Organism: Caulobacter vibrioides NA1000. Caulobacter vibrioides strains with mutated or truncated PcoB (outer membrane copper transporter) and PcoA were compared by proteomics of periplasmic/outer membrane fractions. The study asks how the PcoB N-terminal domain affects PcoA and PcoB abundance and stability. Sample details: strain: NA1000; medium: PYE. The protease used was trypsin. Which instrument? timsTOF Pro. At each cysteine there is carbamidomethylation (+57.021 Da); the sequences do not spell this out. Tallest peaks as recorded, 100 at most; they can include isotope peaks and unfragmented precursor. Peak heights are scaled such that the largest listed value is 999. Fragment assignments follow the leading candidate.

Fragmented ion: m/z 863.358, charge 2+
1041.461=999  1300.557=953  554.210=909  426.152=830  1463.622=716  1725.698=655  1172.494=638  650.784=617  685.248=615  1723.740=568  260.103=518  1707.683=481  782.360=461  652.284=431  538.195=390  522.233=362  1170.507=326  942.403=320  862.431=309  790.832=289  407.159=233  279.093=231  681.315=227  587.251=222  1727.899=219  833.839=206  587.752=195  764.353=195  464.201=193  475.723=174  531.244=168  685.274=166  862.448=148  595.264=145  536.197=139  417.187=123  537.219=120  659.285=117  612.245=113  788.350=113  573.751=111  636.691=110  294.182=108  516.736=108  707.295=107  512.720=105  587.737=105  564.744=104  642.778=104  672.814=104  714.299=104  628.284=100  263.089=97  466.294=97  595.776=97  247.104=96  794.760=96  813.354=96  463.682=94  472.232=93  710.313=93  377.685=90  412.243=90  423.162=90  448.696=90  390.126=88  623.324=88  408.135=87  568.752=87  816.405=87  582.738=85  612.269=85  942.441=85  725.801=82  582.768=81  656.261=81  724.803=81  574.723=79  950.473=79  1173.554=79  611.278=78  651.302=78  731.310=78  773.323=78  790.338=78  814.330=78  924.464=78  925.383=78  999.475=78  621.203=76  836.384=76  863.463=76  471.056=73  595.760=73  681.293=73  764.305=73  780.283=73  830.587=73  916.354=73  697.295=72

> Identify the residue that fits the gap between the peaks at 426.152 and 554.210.
The peaks are 128.058 apart, matching glutamine (Q) with residue mass 128.059.

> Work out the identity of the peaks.
263.089  y2 +DE
426.152  y3 +Y
554.210  y4 +Q
685.248  y5 +M
681.315  b7
782.360  b8 +T
942.403  b9 +C
1041.461  b10 +V
1172.494  b11 +M
1300.557  b12 +Q
650.784  b12++
1463.622  b13 +Y
408.135  y3-H2O
536.197  y4-H2O
764.353  b8-H2O
512.720  b10-NH3++
1725.698  precursor
407.159  internal-QYD
538.195  internal-MQYD

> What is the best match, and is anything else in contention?
MGIHGNATCVMQYDE
Estimated confidence: confident, 99%
Not ruled out: nothing close

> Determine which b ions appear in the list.
b7, b8, b9, b10, b11, b12 and b13.

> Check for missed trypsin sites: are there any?
Zero.

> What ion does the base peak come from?
Assignment for m/z 1041.461: b10, i.e. the first 10 residues (MGIHGNATCV), charge 1+.

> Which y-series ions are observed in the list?
y2, y3, y4 and y5.